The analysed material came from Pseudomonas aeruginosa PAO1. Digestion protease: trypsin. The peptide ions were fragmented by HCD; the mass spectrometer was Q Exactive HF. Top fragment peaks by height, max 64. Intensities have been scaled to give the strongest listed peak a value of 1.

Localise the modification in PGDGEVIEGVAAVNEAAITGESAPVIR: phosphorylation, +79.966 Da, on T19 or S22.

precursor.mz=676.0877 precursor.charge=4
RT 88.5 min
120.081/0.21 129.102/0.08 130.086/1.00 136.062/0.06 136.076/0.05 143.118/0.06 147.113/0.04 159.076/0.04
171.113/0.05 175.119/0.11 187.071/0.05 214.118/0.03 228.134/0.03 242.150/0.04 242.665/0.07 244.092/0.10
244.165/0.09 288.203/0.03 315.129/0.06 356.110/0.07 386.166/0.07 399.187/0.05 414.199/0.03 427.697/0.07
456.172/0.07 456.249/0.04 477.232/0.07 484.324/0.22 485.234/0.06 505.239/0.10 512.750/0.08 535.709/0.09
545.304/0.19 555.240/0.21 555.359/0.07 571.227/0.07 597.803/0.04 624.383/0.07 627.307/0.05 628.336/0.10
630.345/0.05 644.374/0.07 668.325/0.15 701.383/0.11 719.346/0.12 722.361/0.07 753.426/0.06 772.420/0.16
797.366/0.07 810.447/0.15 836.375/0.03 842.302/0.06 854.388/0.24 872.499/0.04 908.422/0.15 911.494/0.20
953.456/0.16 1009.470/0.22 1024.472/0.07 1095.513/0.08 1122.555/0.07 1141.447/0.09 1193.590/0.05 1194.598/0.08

Agreement with y_6+ at 722.361 and y_8+ at 908.422 is found for S22 but not for T19. S22 carries the modification: PGDGEVIEGVAAVNEAAITGES(+79.97)APVIR.

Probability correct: 0.99
Interpreted peaks:
m/z 175.119: y_1+
m/z 288.203: y_2+
m/z 484.324: y_4+
m/z 242.665: y_4++
m/z 555.359: y_5+
m/z 722.361: y_6+
m/z 908.422: y_8+
m/z 1009.470: y_9+
m/z 505.239: y_9++
m/z 1122.555: y_10+
m/z 1193.590: y_11+
m/z 456.172: b_5+
m/z 555.240: b_6+
m/z 668.325: b_7+
m/z 797.366: b_8+
m/z 854.388: b_9+
m/z 953.456: b_10+
m/z 1194.598: b_13+
m/z 624.383: y_6-H3PO4+
m/z 753.426: y_7-H3PO4+
m/z 810.447: y_8-H3PO4+
m/z 911.494: y_9-H3PO4+
m/z 456.249: y_9-H3PO4++
m/z 836.375: b_9-H2O+
m/z 143.118: internal VA-CO
m/z 159.076: internal TG
m/z 171.113: internal VA
m/z 187.071: internal GE
m/z 214.118: internal VN
m/z 228.134: internal GVA
m/z 242.150: internal VAA
m/z 244.092: internal NE
m/z 315.129: internal NEA
m/z 386.166: internal NEAA
m/z 414.199: internal AVNE